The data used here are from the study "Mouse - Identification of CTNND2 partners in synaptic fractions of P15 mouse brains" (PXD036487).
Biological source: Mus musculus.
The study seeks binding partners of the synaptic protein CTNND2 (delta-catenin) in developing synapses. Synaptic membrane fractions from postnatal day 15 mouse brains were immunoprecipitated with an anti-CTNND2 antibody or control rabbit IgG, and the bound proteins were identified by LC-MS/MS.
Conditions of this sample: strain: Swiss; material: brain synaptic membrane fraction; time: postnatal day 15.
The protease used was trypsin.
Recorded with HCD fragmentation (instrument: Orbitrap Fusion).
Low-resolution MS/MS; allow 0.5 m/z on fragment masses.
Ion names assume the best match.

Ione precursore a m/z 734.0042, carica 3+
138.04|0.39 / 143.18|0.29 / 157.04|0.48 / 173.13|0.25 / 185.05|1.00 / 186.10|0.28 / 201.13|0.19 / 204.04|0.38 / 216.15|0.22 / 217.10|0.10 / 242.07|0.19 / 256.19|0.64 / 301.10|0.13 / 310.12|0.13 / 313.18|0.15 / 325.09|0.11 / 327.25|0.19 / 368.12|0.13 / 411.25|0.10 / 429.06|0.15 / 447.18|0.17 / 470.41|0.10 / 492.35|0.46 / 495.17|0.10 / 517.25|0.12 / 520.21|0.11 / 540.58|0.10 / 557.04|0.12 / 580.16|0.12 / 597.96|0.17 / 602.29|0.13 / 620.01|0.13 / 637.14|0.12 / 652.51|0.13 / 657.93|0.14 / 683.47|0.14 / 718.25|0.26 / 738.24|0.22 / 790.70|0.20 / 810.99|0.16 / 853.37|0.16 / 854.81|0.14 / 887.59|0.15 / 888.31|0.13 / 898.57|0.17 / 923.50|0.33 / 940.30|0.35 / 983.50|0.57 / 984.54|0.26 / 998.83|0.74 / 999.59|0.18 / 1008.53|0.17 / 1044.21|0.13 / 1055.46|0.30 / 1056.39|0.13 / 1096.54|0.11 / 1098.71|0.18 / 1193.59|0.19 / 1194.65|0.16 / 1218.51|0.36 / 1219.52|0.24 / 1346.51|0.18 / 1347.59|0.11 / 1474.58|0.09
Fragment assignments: 310.12 [y2], 447.18 [y3], 637.14 [y5], 738.24 [y6], 853.37 [y7], 940.30 [y8], 1055.46 [y9], 1218.51 [y10], 1346.51 [y11], 1474.58 [y12], 888.31 [y15++], 923.50 [y16++], 1008.53 [y18++], 1044.21 [y19++], 185.05 [b2], 256.19 [b3], 157.04 [a2], 327.25 [a4], 1056.39 [y9 isotope], 1219.52 [y10 isotope]
Interpretation: IAAVATAQQQYDSDTSCHYK (confidence 0.99)
Formula: C93H142N26O34S | Error: +0.2 ppm | Intensity explained: 39% | Bond coverage: 15 of 19 | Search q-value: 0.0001 | Organism: Mus musculus | Neutral mass: 2198.991 Da | Order not shown by the fragments: T6-Q8, S16-C17, Y19-K20